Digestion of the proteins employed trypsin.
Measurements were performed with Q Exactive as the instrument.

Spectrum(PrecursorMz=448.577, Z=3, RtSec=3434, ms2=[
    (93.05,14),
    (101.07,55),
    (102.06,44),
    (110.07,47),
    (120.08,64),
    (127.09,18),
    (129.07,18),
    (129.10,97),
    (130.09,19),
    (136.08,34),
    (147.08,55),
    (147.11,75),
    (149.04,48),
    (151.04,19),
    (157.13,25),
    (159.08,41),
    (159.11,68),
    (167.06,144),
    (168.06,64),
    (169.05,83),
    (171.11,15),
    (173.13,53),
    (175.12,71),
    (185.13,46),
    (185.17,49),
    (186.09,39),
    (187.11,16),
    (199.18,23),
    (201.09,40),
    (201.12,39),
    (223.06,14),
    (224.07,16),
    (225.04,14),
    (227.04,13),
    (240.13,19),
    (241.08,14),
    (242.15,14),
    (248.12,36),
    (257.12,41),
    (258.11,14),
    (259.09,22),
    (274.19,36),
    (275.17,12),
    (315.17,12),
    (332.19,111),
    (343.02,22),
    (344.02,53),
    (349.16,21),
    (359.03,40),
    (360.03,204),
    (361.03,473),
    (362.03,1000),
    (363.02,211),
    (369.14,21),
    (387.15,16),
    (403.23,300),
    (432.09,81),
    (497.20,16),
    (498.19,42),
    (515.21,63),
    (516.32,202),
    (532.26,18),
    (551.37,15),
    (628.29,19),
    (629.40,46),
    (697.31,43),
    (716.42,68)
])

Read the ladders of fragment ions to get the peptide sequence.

For the precursor at m/z 448.577 in charge state 3+, the neutral mass is 1342.709 Da.

y ions read from the C-terminal end; the starting point is water plus a proton (19.018):
y1 147.11: +128.09 = K
y2 275.17: +128.06 = Q
y3 332.19: +57.02 = G
y4 403.23: +71.04 = A
y5 516.32: +113.09 = L/I
y6 629.40: +113.08 = L/I
y7 716.42: +87.02 = S
Remainder from the last y ion to MH+: 627.30 = unidentified residues

The b ions, taken from the N-terminus, build up from a proton (1.007):
b2 186.09: +185.08 = a gap, perhaps A + N, or G + Q
b3 257.12: +71.03 = A
b5 515.21: +258.09 = tentatively E + E
b6 628.29: +113.08 = L/I

Partial sequence: (185.08 Da)A(258.09 Da)LSLLAGQK. Each L may be isoleucine.

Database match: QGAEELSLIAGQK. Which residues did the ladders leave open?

- QG: calculated 185.080, observed 185.08
- EE: calculated 258.085, observed 258.09
The peptide's calculated mass is 1342.709 Da.

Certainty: 99%
Annotated peaks: 403.23: y4, 516.32: y5, 332.19: y3, 129.10: y1-H2O, 147.11: y1, 716.42: y7, 515.21: b5, 101.07: a1, 629.40: y6, 102.06: imm E, 697.31: b7-H2O, 498.19: b5-NH3, 257.12: b3, 186.09: b2, 369.14: b4-NH3, 628.29: b6, 130.09: y1-NH3, 497.20: b5-H2O, 387.15: int GAEE, 258.11: int GAE, 242.15: int IAG, 315.17: y3-NH3, 275.17: y2